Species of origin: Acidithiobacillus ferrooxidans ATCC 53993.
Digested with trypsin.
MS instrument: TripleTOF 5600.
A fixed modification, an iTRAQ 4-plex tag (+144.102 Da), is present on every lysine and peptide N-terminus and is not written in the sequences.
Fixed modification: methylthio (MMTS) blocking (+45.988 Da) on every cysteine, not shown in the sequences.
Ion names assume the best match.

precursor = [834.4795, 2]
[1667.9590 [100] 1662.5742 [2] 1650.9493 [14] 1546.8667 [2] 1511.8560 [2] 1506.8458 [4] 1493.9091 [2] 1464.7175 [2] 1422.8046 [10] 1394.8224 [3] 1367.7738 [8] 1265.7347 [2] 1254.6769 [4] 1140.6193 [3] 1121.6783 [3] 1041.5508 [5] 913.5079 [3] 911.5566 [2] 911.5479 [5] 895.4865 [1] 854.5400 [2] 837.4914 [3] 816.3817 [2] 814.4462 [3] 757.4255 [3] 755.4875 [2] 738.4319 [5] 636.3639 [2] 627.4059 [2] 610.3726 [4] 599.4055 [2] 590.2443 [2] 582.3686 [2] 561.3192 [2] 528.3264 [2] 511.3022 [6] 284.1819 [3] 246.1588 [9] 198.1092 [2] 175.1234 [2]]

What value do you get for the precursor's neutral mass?
First m/z − 1.00728, then × 2: 1666.944 Da.

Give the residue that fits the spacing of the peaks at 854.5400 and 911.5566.
Gap of 57.0166 observed, consistent with residue mass 57.0215 for glycine (G).

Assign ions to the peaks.
y(2) +AR at 246.1588, y(7) at 757.4255, y(8) +G at 814.4462, y(9) +V at 913.5079, y(10) +Q at 1041.5508, y(11) +V at 1140.6193, y(12) +N at 1254.6769, y(13) +L at 1367.7738, b(4) at 627.4059, b(6) +QV at 854.5400, b(7) +G at 911.5566, b(9) +PL at 1121.6783, b(12) +TAE at 1422.8046, y(9)-H2O at 895.4865, b(3)-NH3 at 511.3022, b(4)-NH3 at 610.3726, b(5)-NH3 at 738.4319, b(6)-NH3 at 837.4914, a(12) at 1394.8224, parent at 1667.9590

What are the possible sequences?
1. RLNVQVGPLTAEAR	99%

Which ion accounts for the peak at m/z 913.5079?
The peak at m/z 913.5079 is assigned to y(9), which represents the last 9 residues (VGPLTAEAR), charge 1+.

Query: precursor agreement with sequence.
The expected m/z is 834.4873, making the error -9.3 ppm.

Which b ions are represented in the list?
b4, b6, b7, b9 and b12.